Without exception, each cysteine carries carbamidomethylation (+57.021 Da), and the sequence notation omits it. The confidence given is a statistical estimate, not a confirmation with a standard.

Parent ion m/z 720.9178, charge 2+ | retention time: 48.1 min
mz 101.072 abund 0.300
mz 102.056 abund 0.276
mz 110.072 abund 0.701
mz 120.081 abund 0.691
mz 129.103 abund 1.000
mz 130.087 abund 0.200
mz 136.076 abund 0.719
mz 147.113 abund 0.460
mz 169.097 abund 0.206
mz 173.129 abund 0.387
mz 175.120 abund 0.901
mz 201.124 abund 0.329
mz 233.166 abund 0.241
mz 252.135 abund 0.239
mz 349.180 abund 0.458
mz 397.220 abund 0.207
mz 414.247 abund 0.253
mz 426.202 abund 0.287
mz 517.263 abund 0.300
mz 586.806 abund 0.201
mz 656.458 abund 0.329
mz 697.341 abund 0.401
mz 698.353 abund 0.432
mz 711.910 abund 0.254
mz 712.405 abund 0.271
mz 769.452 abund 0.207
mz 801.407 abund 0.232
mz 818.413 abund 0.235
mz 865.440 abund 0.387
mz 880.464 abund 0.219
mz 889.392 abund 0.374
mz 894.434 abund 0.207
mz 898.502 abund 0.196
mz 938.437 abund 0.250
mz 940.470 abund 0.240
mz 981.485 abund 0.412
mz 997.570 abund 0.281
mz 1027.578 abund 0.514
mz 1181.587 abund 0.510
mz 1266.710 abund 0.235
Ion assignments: 175.120 [y1] | 414.247 [y4] | 769.452 [y7] | 898.502 [y8] | 997.570 [y9] | 801.407 [b7] | 1027.578 [b9] | 1266.710 [b12] | 397.220 [y4-17] | 711.910 [parent-18^2+] | 712.405 [parent-17^2+] | 102.056 [imm(E)]
ID: SSIRVEEIIPAAR
Match probability: 99%
Could also be: none
Modified residues: none
Calculated mass: 1439.8096 Da
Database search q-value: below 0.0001
From protein: Ubiquitin carboxyl-terminal hydrolase 24 (USP24, Q9UPU5)
Protein positions: 1304-1316
Taxon: Homo sapiens
Measured neutral mass: 1439.821 Da

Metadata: Organism: Homo sapiens. The study asks how tyrosine phosphorylation of RIPK1 regulates TNF-induced cell death and inflammation. For the proteomics part, Flag-tagged human RIPK1 was overexpressed in HEK293T cells and immunoprecipitated to identify associated proteins, including candidate kinases, by LC-MS/MS of excised gel bands. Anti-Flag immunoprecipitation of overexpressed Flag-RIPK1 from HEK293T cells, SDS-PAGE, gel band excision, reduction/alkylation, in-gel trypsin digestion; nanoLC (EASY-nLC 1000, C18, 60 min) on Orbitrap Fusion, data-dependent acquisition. Digest: trypsin. Measured on Orbitrap Fusion (HCD).